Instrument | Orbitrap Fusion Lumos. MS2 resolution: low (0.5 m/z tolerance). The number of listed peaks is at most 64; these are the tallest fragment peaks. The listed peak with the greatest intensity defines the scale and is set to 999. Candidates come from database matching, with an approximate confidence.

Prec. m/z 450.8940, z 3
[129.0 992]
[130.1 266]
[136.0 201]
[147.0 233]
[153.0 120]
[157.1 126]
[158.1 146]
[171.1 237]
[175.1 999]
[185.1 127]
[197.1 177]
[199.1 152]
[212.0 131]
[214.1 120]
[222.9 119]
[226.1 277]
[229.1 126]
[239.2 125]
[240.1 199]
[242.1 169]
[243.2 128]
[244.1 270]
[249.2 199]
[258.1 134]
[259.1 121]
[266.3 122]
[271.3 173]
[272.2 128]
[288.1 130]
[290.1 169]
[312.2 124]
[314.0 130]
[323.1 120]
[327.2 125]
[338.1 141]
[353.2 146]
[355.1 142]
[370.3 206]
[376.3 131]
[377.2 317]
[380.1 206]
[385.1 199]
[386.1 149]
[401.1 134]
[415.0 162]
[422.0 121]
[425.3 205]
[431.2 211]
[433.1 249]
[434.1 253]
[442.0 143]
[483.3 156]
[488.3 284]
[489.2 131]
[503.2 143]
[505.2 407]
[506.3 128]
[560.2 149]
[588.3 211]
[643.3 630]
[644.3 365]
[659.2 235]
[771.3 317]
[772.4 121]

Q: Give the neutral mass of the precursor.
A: 1349.660 Da, i.e. (m/z − 1.00728) × 3.

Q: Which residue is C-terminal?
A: Arginine (R)

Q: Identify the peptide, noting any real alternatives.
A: KQILESM[Oxidation]QSDR (99%)

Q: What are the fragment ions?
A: 129.0: b2²⁺; 175.1: y1; 229.1: a2; 239.2: b2-H2O; 290.1: y2; 370.3: b3 or y6²⁺; 377.2: y3; 483.3: b4; 488.3: y4-NH3 or b8²⁺; 505.2: y4; 506.3: y4 iso1

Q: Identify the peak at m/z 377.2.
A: The identity of the m/z 377.2 peak is y3: the last 3 residues (SDR), charge 1+.

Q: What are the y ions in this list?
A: y1, y2, y3 and y4.

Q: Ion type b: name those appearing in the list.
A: b2 and b4.

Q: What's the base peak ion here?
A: The peak at m/z 175.1 belongs to y1, i.e. the last residue (R), charge 1+.